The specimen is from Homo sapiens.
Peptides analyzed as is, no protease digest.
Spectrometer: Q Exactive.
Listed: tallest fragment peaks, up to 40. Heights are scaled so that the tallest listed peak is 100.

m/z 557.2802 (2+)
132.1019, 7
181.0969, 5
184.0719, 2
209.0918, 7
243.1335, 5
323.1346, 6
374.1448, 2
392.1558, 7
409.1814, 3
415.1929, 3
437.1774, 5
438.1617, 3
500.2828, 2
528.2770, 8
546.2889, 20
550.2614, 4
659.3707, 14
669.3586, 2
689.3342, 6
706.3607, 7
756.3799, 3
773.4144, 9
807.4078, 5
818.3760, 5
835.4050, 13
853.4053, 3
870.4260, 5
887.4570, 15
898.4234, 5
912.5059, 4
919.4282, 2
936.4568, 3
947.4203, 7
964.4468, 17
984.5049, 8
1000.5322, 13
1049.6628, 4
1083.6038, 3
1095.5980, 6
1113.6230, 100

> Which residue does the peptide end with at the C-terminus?
Leucine or isoleucine, i.e. L/I.

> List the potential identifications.
EPNNLREEL (0.99)

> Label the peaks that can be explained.
132.10: y1 +L
546.29: y4 +REE
659.37: y5 +L
773.41: y6 +N
887.46: y7 +N
984.50: y8 +P
243.13: y2-H2O
528.28: y4-H2O
756.38: y6-NH3
870.43: y7-NH3
209.09: b2-H2O
323.13: b3-H2O
437.18: b4-H2O
438.16: b4-NH3
550.26: b5-H2O
706.36: b6-H2O
835.41: b7-H2O
964.45: b8-H2O
415.19: int REE

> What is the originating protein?
Band 4.1-like protein 5 (EPB41L5, Q9HCM4), residues 126 to 134.

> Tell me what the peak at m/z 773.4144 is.
The peak at m/z 773.4144 is assigned to y6, which represents the last 6 residues (NLREEL), charge 1+.